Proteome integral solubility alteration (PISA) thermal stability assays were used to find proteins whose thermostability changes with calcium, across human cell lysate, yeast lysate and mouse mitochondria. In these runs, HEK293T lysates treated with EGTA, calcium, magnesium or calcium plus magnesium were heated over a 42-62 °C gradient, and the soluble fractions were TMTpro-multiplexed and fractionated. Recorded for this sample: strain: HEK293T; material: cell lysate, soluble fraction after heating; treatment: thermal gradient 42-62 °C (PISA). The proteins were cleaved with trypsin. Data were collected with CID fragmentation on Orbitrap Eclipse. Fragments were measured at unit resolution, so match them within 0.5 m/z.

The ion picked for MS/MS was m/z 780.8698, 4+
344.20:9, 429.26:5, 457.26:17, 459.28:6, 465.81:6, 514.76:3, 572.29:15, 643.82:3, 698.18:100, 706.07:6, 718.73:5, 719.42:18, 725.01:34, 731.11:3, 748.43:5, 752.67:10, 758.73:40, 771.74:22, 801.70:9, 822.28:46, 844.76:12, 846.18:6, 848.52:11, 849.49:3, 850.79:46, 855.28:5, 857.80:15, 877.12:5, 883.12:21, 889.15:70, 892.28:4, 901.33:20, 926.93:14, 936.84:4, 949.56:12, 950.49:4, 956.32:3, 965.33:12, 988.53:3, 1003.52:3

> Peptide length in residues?
The peptide is 26 residues long.

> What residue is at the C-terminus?
Lysine, symbol K.

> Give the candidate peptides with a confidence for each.
[Acetyl]-ADDLDFETGDAGASATFPMQC[Carbamidomethyl]SALRK[TMTpro] (confidence 0.99)

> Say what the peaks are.
- 344.20: b(3)
- 429.26: a(4)
- 457.26: b(4)
- 572.29: b(5)
- 698.18: y(9)^2
- 719.42: b(6)
- 725.01: y(18)^3
- 758.73: y(19)^3
- 771.74: y(10)^2
- 801.70: y(20)^3
- 822.28: y(11)^2
- 848.52: b(7)
- 849.49: b(7) iso1
- 850.79: y(21)^3
- 857.80: y(12)^2
- 889.15: y(22)^3
- 901.33: y(13)^2
- 926.93: y(23)^3
- 936.84: y(14)^2
- 949.56: b(8)
- 950.49: b(8) iso1
- 965.33: y(15)^2
- 988.53: b(9)-H2O

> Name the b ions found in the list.
b3, b4, b5, b6, b7 and b8.